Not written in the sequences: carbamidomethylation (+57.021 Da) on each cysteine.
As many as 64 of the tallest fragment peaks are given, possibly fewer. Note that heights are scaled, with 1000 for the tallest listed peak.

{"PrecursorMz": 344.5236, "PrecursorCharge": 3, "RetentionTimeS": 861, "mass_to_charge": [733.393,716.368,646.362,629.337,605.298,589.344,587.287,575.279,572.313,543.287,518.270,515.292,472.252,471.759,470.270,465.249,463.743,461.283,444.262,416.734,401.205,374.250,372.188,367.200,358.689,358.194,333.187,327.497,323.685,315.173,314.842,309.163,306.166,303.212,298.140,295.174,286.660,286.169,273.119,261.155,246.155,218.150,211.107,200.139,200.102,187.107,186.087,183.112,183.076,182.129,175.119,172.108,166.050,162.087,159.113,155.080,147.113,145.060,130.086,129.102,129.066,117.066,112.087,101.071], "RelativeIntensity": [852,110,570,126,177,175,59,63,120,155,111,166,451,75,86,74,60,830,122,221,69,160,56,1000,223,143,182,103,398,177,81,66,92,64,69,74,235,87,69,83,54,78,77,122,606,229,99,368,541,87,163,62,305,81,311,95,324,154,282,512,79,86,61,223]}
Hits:
1. AQVSGQSARK [very strong]
Modifications: none
Chemical formula: C41H74N16O15
Matched intensity: 74%
Protein: Glycine--tRNA ligase (GARS1, P41250)
Location: 380-389
Measured neutral mass: 1030.549 Da
Residues whose order the peaks leave open: A1-Q2
Fragment ions: 147.113 y1 | 303.212 y2 | 374.250 y3 | 461.283 y4 | 589.344 y5 | 295.174 y5^2+ | 646.362 y6 | 323.685 y6^2+ | 733.393 y7 | 367.200 y7^2+ | 416.734 y8^2+ | 200.102 b2 | 129.102 y1-18 | 130.086 y1-17 | 572.313 y5-17 | 286.169 y5-18^2+ | 286.660 y5-17^2+ | 629.337 y6-17 | 315.173 y6-17^2+ | 716.368 y7-17 | 358.194 y7-18^2+ | 358.689 y7-17^2+ | 471.759 y9-18^2+ | 472.252 y9-17^2+ | 183.076 b2-17 | 172.108 a2 | 117.066 int(SG-28) | 145.060 int(SG) | 159.113 int(VS-28) | 186.087 int(GQ) | 187.107 int(VS) | 273.119 int(SGQ) | 372.188 int(QVSG) | 101.071 imm Q | 112.087 imm R-17

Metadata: The material is from Homo sapiens. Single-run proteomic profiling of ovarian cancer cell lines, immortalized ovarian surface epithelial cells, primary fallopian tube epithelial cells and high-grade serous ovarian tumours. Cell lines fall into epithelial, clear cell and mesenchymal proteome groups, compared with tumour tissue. Sample details: material: cell line; strain: TYKNUCP. The protease used was trypsin. For these spectra the fragmentation method was HCD.